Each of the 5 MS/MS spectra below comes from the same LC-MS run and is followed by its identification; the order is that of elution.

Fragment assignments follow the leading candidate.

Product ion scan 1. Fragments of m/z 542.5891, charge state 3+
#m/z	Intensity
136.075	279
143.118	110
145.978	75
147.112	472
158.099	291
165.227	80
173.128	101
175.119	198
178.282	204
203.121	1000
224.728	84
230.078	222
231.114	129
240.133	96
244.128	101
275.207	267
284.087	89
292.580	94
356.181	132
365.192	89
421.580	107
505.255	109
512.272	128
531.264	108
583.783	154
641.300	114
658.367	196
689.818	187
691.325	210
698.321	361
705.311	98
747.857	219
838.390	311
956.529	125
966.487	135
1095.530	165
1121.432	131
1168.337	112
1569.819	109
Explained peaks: y1 (147.112) | y2 (275.207) | y4 (505.255) | y6 (691.325) | y7 (838.390) | y8 (966.487) | y9 (1095.530) | y10(2+) (583.783) | y11(2+) (641.300) | y12(2+) (698.321) | y13(2+) (747.857) | b2 (231.114) | y4-H2O(2+) (244.128) | a2 (203.121) | ND internal (230.078)
Likeliest peptide: MVNDAEKFADDDKK
How sure: 0.99
PTMs: none

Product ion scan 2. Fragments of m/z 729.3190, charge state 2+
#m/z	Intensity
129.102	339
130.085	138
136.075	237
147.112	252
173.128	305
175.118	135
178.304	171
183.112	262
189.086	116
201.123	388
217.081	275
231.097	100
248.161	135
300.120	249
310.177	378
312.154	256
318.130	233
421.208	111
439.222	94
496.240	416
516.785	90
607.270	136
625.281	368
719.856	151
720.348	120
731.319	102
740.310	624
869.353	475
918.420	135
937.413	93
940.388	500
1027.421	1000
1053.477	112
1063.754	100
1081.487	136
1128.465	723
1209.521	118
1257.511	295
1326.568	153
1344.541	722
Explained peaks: y1 (147.112) | y2 (310.177) | y3 (439.222) | y4 (496.240) | y5 (625.281) | y6 (740.310) | y7 (869.353) | y8 (940.388) | y9 (1027.421) | y10 (1128.465) | y11 (1257.511) | y12 (1344.541) | b2 (201.123) | y1-H2O (129.102) | y1-NH3 (130.085) | y3-H2O (421.208) | y5-H2O (607.270) | b2-H2O (183.112) | b3-H2O (312.154) | a2 (173.128) | TS internal (189.086) | SE internal (217.081) | ET internal (231.097) | SET-H2O internal (300.120) | SET internal (318.130) | immonium Y (136.075)
Likeliest peptide: ISETSAEDEGEYK
How sure: 0.99
PTMs: none

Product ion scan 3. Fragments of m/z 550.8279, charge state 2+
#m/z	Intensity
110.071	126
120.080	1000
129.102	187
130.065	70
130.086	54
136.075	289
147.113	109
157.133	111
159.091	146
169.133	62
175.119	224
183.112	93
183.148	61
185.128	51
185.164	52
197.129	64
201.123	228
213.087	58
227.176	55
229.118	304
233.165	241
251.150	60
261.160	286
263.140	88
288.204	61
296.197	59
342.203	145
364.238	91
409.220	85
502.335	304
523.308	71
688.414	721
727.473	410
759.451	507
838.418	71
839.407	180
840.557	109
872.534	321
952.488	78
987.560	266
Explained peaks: y1 (175.119) | y2 (288.204) | y4 (502.335) | y5 (688.414) | y6 (759.451) | y7 (872.534) | y8 (987.560) | b2 (229.118) | b3 (342.203) | a2 (201.123) | LA-CO internal (157.133) | LA internal (185.128) | LL internal (227.176) | immonium W (159.091)
Likeliest peptide: LDLAWTLLR
How sure: 0.99
PTMs: none

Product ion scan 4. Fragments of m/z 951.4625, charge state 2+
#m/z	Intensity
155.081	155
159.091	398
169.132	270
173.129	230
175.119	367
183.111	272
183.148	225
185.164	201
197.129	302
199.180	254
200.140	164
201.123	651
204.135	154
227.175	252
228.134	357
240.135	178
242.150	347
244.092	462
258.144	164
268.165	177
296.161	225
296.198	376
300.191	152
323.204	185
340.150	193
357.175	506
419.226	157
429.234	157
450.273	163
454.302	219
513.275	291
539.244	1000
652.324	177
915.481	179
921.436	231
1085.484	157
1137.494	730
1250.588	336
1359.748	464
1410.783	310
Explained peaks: y2 (204.135) | y5 (513.275) | y8 (921.436) | y10 (1137.494) | y11 (1250.588) | b3 (296.161) | b5 (539.244) | b6 (652.324) | a2 (155.081) | a3 (268.165) | LQD internal (357.175) | DLLS internal (429.234)
Likeliest peptide: [-17.0265]-QALQDLLSEYMNHATGK
How sure: 0.90
PTMs: cyclisation to pyroglutamate on the N-terminus

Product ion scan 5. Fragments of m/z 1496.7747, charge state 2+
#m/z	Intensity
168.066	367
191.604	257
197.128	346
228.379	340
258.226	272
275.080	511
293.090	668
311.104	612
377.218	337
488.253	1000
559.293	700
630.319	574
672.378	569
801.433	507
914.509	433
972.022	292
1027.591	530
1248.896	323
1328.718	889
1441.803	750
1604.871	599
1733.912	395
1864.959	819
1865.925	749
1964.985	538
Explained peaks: y5 (488.253) | y6 (559.293) | y7 (672.378) | y8 (801.433) | y9 (914.509) | y10 (1027.591) | y13 (1328.718) | y14 (1441.803) | y15 (1604.871) | y16 (1733.912) | y17 (1864.959) | PV internal (197.128)
Likeliest peptide: IASGAPVYQAAVMEYLTAEILELAGNAAR
How sure: 0.90
PTMs: none

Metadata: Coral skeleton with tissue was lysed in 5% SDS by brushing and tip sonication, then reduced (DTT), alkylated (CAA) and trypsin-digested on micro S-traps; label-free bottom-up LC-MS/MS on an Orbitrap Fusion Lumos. Sample details: organism: Meandrina meandrites; material: coral nubbin (tissue with skeleton). Protein digestion was performed with trypsin. Mass spectrometer: Orbitrap Fusion Lumos.